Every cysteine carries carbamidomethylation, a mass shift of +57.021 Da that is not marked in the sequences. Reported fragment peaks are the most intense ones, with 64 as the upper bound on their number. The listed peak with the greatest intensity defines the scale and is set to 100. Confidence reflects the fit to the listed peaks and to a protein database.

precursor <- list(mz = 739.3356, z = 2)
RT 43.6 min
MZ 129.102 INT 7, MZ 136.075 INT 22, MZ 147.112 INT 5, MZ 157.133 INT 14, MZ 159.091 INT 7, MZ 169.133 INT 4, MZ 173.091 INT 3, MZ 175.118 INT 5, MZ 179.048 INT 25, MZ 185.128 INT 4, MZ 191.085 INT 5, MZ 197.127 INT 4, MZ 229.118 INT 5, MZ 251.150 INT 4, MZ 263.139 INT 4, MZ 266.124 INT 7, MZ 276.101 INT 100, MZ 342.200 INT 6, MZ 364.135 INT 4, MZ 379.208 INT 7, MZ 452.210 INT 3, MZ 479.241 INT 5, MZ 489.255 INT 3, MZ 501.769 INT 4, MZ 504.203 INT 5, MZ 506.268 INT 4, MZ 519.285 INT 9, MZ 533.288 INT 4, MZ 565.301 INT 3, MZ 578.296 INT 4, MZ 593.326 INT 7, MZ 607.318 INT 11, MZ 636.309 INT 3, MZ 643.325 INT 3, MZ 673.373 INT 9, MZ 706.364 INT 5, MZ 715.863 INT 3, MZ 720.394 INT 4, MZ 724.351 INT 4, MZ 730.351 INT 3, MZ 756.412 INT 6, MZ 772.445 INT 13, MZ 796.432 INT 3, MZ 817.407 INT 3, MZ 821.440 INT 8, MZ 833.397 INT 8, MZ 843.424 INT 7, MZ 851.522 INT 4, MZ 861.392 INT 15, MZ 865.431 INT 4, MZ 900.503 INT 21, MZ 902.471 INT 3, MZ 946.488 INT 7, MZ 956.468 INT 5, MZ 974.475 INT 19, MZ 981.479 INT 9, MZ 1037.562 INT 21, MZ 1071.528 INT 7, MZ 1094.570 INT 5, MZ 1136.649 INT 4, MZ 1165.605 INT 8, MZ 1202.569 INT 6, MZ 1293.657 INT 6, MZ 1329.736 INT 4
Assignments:
- y1, 179.048
- y2, 276.101
- b7, 861.392
- b8, 974.475
- b9, 1071.528
- b10, 1202.569
- b3-H2O, 364.135
- b8-H2O, 956.468
- a2, 191.085
- a7, 833.397
- int(LQH), 379.208
- int(HLPM), 479.241
- immonium Y, 136.075
Putative IDs:
  MSYTLQHLPMPC (likely)
Precursor neutral mass: 1476.657 Da

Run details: Sample from Mus musculus. Sample details: material: liver; extract: carbamyl-lysine peptide immunoenrichment. Proteolysis: trypsin. Instrument: Orbitrap Fusion Lumos; fragmentation: HCD.